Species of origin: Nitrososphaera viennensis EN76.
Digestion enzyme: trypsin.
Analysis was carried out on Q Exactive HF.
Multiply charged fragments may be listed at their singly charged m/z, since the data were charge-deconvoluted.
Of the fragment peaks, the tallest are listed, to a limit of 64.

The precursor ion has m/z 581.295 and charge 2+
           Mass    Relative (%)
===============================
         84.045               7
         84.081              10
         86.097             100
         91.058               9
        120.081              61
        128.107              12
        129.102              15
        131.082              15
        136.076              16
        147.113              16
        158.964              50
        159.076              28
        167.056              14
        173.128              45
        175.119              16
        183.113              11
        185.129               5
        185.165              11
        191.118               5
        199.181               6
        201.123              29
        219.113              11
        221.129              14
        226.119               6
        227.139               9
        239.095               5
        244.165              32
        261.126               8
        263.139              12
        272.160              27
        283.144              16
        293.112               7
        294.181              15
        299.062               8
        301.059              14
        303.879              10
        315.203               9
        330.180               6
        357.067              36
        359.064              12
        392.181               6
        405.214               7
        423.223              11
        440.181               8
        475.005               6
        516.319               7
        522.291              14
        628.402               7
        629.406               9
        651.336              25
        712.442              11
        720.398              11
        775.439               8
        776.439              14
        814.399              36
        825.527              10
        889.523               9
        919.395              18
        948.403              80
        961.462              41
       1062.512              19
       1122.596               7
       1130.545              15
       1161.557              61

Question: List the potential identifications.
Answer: VTFYEVEFK (prob. 99%)

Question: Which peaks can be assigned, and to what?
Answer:
mz,ion
120.081,immonium F
173.128,a2
961.462,y7
814.399,y6
201.123,b2
651.336,y5
1062.512,y8
136.076,immonium Y
147.113,y1
129.102,y1-H2O
294.181,y2
522.291,y4
183.113,b2-H2O
423.223,y3
84.081,immonium K-NH3
440.181,int(FYE)
405.214,y3-H2O
84.045,immonium E-H2O
330.180,b3-H2O
392.181,int(YEV)

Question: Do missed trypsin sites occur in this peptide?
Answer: No.

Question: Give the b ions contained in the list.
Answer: b2.

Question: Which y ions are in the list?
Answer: y1, y2, y3, y4, y5, y6, y7 and y8.

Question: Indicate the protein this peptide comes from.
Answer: Uncharacterized protein (NVIE_2798, A0A060HUA5), residues 7 to 15.